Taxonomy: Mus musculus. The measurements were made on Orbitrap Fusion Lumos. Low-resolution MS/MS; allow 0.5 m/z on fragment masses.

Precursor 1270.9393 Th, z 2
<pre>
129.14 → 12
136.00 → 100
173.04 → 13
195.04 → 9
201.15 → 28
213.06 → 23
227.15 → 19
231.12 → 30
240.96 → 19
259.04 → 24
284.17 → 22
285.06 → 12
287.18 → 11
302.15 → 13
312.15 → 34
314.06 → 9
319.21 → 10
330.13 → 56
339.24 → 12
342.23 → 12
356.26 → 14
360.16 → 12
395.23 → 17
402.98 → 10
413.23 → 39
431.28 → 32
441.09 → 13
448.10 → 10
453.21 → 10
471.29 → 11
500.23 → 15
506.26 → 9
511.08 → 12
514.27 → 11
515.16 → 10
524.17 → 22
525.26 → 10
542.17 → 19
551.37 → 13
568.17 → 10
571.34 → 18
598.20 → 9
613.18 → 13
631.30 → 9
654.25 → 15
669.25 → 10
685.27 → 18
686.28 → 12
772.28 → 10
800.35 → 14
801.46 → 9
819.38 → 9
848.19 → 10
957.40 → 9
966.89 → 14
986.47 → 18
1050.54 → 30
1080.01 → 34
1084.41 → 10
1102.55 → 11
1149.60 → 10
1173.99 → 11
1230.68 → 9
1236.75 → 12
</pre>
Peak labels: no ion series assigned
ID: unknown